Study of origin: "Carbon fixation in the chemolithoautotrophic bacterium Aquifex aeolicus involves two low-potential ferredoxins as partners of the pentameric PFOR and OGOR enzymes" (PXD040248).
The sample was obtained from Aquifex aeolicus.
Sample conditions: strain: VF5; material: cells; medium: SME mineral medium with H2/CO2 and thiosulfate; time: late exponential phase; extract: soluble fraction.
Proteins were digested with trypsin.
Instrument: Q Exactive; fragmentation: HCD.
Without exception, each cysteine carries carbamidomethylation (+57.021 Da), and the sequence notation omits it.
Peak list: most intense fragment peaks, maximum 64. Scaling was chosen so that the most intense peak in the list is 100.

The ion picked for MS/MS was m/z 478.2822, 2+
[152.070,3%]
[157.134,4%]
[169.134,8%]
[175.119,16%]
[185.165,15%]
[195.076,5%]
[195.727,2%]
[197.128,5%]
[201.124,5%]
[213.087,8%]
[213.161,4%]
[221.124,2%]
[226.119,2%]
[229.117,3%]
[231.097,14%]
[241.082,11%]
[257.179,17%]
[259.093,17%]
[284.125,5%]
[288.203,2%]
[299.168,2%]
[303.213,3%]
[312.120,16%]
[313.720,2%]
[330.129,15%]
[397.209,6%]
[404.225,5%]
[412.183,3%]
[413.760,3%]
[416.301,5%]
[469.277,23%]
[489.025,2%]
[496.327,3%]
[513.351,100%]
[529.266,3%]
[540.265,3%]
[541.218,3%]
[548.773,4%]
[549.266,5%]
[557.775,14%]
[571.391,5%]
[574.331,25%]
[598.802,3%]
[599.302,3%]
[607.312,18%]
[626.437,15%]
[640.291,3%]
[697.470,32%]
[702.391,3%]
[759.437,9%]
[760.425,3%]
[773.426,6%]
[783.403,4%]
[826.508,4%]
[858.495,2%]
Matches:
- EEALPLKR, 99%
PTMs: none | Precursor mass error: +0.0 ppm | Matched intensity: 59% | Bonds covered: 7 of 7 | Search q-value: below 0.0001 | From protein: Bifunctional purine biosynthesis protein PurH (purH, O67775) | Location: 198-205 | Taxon: Aquifex aeolicus | Observed mass: 954.550 Da | Order not shown by the fragments: none
Assigned peaks: y1 at 175.119, a2 at 231.097, b2-H2O at 241.082, y4^2+ at 257.179, b2 at 259.093, y2 at 303.213, b3-H2O at 312.120, y5^2+ at 313.720, b3 at 330.129, y7^2+ at 413.760, y3 at 416.301, prec-H2O^2+ at 469.277, y4-NH3 at 496.327, y4 at 513.351, b5 at 540.265, y5 at 626.437, y6 at 697.470, y7 at 826.508